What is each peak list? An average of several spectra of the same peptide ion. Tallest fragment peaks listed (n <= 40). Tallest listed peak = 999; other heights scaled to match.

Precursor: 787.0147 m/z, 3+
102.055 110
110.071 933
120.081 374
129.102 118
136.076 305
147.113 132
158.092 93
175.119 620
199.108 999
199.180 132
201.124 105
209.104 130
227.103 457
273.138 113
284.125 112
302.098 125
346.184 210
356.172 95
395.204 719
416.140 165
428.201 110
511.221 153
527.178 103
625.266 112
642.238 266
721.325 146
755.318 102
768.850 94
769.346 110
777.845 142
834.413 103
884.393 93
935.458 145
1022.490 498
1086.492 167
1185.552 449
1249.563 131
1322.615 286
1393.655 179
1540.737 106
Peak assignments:
102.06	E immonium
110.07	H immonium
120.08	F immonium
136.08	Y immonium
158.09	y1-NH3
175.12	y1
199.11	a2
209.10	int(AH)
227.10	b2
284.13	b3
302.10	int(GED)
356.17	int(FAH)
395.20	y3
642.24	b7
721.33	y6-CH4SO
755.32	b8
834.41	y7-CH4SO
935.46	y8-CH4SO
1022.49	y9-CH4SO
1086.49	y9
1185.55	y10-CH4SO
1249.56	y10
1322.62	y11-CH4SO
1393.66	y12-CH4SO
1540.74	y13-CH4SO
Suggested sequence: PEGGGEDIFAHYSTIQM(+15.99)DGYR 0.90
Calculated monoisotopic mass: 2358.0223 Da; Protein match: Cold shock-like protein CspD (cspD, P0A968); Taxon: Escherichia coli; Residues the ladder does not order: P1-E2, G4-D7, F9-H11, S13-D18, G19-Y20

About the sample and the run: Sample from Escherichia coli. Spectra were acquired by HCD fragmentation.